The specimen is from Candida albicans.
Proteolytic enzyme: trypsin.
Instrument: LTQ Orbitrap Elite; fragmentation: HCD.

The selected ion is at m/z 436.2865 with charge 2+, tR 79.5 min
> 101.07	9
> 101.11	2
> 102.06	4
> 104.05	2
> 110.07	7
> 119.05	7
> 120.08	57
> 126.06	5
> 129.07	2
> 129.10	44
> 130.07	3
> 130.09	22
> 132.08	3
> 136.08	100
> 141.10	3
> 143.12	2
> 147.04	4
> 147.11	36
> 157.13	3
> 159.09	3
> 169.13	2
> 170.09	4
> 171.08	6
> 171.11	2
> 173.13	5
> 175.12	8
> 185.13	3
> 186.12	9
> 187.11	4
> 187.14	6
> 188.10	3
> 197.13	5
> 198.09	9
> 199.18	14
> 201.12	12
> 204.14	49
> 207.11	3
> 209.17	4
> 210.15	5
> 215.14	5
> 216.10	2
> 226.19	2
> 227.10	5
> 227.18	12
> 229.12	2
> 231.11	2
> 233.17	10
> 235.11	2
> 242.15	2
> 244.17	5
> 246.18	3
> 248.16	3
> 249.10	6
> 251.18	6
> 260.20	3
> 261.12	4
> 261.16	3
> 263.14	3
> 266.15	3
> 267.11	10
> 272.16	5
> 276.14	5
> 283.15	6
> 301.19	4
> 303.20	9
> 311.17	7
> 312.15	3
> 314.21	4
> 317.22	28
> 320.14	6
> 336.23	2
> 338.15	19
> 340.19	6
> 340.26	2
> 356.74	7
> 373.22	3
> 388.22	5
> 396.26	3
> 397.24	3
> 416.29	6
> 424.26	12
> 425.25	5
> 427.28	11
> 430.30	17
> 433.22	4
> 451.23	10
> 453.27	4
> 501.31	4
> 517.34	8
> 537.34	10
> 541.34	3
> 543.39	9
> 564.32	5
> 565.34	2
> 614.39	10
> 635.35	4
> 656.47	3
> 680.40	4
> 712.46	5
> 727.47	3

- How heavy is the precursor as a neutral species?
  870.558 Da, which is the difference m/z − 1.00728 multiplied by 2.

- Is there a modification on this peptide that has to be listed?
  No, none to report.

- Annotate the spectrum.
  147.11 y1, 204.14 y2, 317.22 y3, 430.30 y4, 543.39 y5, 656.47 y6, 216.10 b2, 129.10 y1-H2O, 130.09 y1-NH3, 186.12 y2-H2O, 187.11 y2-NH3, 198.09 b2-H2O, 311.17 b3-H2O, 312.15 b3-NH3, 424.26 b4-H2O, 537.34 b5-H2O, 101.07 a1, 188.10 a2, 301.19 a3, 427.28 precursor-H2O 2+, 314.21 int. SLL, 340.26 int. LLL, 101.11 immonium K

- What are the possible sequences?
  QSLLLLGK, probability 99%

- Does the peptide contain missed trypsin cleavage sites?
  None present.

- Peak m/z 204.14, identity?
  The ion at m/z 204.14 is y2, corresponding to the last 2 residues (GK), charge 1+.

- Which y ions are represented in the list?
  y1, y2, y3, y4, y5 and y6.

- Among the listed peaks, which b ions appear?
  b2.